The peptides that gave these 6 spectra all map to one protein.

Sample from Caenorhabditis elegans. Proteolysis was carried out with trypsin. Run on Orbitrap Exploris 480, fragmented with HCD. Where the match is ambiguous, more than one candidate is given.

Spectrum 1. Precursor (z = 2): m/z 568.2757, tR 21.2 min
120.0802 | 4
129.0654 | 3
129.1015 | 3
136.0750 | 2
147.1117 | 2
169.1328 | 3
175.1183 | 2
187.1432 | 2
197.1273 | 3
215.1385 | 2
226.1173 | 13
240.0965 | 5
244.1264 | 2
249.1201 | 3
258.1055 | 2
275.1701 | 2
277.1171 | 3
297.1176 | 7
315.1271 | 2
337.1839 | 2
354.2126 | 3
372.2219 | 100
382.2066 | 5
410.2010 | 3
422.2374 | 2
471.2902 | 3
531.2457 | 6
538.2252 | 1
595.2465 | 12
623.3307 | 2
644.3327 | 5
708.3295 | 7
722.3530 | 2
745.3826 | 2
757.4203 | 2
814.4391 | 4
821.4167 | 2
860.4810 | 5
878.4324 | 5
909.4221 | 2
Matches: {"EQGLLGSEM(ox)R": 0.99}
Fragment ions:
y5+	595.2465
y6+	708.3295
b3-H2O+	297.1176
y5-CH4SO+	531.2457
y8+	878.4324
y6-CH4SO+	644.3327
b2-H2O+	240.0965
y8-CH4SO+	814.4391
b4-H2O+	410.2010
y1+	175.1183
y7+	821.4167
y7-CH4SO+	757.4203
b3+	315.1271
b2+	258.1055
y4+	538.2252

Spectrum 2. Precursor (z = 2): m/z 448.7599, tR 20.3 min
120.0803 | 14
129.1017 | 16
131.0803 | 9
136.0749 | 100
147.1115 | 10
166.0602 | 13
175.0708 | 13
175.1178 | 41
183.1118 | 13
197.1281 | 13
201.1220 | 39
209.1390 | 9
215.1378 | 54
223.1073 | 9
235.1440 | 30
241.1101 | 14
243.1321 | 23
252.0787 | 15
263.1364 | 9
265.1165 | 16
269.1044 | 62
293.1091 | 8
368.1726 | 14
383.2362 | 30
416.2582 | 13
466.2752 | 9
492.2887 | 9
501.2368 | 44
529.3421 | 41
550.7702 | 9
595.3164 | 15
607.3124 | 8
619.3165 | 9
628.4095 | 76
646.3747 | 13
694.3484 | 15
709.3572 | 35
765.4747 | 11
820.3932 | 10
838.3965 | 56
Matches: {"MHVLIQR": 0.99}
Fragment ions:
y5+	628.4095
b2+	269.1044
y1+	175.1178
y4+	529.3421
y6++	383.2362
b3+	368.1726
a2+	241.1101
y3+	416.2582
y6+	765.4747

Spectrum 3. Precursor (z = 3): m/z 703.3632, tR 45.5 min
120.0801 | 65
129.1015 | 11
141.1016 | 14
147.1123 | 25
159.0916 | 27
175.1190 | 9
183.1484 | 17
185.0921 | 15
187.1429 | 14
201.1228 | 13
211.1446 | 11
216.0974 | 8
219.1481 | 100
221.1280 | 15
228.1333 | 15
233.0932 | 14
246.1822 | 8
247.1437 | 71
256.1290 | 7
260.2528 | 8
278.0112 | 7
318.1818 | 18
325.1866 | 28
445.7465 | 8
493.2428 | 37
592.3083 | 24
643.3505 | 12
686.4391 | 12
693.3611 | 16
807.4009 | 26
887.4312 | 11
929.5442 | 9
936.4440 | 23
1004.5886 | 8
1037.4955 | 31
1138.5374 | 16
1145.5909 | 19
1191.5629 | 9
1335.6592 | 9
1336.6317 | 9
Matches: {"FVAPININTTTENTVSC(cam)VK": 0.99}
Fragment ions:
a2+	219.1481
b2+	247.1437
immonium F	120.0801
y4+	493.2428
y9+	1037.4955
int. PIN	325.1866
y7+	807.4009
y1+	147.1123
y5+	592.3083
y8+	936.4440
b3+	318.1818
int. PI-CO	183.1484
y6+	693.3611
y10+	1138.5374
int. IN	228.1333
int. TV	201.1228
y1-H2O+	129.1015
int. PI	211.1446
y16-NH3++	887.4312
int. NT	216.0974
y2+	246.1822

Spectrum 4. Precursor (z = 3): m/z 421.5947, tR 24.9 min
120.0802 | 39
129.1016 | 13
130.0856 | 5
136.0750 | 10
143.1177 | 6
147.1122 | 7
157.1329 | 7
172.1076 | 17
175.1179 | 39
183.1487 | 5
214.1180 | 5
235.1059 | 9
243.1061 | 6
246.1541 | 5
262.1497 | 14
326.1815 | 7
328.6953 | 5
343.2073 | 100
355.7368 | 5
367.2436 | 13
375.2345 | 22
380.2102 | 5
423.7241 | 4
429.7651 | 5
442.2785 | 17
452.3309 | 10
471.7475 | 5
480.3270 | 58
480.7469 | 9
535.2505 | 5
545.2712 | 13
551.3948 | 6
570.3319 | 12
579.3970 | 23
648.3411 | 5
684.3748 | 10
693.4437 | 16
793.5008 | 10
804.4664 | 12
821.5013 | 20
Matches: {"RPLIVNQVPAR": 0.99}
Fragment ions:
y3+	343.2073
b4+	480.3270
y1+	175.1179
b5+	579.3970
b7+	821.5013
y3++	172.1076
y4+	442.2785
b6+	693.4437
b3+	367.2436
b7-NH3+	804.4664
y5+	570.3319
a4+	452.3309
y6+	684.3748
a7+	793.5008
y3-NH3+	326.1815
int. NQ	243.1061
int. VN	214.1180
y2+	246.1541

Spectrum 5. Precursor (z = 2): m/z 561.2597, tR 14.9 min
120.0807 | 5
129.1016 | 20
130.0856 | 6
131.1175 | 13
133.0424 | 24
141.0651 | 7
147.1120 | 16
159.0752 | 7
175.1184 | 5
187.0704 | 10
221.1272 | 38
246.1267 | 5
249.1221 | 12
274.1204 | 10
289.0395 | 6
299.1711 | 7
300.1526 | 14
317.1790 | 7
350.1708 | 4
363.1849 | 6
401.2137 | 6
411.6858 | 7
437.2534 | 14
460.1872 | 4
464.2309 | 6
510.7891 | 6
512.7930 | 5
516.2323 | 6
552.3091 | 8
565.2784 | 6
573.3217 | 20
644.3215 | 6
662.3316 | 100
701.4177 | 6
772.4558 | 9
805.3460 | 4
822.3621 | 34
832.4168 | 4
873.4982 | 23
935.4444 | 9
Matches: {"ADLC(cam)PTTSEK": 0.99}
Fragment ions:
y6+	662.3316
y7+	822.3621
immonium C(cam)	133.0424
y1-H2O+	129.1016
y1+	147.1120
b3+	300.1526
b2+	187.0704
int. LC(cam)	274.1204
y8+	935.4444
y7++	411.6858
a2+	159.0752
y1-NH3+	130.0856
y5+	565.2784
y3+	363.1849
y6-H2O+	644.3215
y4+	464.2309
int. LC(cam)-CO	246.1267
b4+	460.1872

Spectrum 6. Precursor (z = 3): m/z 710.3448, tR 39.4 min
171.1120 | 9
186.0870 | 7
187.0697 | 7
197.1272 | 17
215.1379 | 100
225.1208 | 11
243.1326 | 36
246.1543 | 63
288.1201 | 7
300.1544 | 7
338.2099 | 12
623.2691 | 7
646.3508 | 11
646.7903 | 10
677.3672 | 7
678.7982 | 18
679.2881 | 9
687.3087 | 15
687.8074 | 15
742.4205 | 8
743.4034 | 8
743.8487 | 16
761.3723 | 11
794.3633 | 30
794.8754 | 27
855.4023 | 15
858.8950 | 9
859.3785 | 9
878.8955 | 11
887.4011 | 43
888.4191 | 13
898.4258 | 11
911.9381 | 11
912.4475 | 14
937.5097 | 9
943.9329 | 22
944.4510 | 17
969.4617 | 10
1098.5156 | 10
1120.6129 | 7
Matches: {"EILGETIQM(ox)EAHDSVVDAR": 0.99}
Fragment ions:
a2+	215.1379
y2+	246.1543
y16++	887.4011
b2+	243.1326
y14++	794.3633
y17++	943.9329
y12-NH3++	678.7982
y13++	743.8487
y12++ iso1	687.8074
y12++	687.3087
y16-CH4SO++	855.4023
y17-CH4SO++ iso1	912.4475
b3-H2O+	338.2099
y8+	898.4258
y7+	761.3723
y6+	646.3508
y17-CH4SO++	911.9381
b2-H2O+	225.1208
y16-NH3++	878.8955
y10+	1098.5156
y9+	969.4617
y15++	858.8950
int. LG	171.1120
int. GE	187.0697
y11++	623.2691
int. LGE	300.1544

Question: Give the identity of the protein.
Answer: PolyA-specific ribonuclease subunit panl-2 (panl-2, P53015).

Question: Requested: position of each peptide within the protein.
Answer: FVAPININTTTENTVSCVK (14-32), RPLIVNQVPAR (459-469), ADLCPTTSEK (975-984), MHVLIQR (996-1002), EILGETIQMEAHDSVVDAR (1050-1068), EQGLLGSEMR (1082-1091).

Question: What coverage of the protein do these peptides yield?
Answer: Coverage: 76 of 1131 residues, 7%.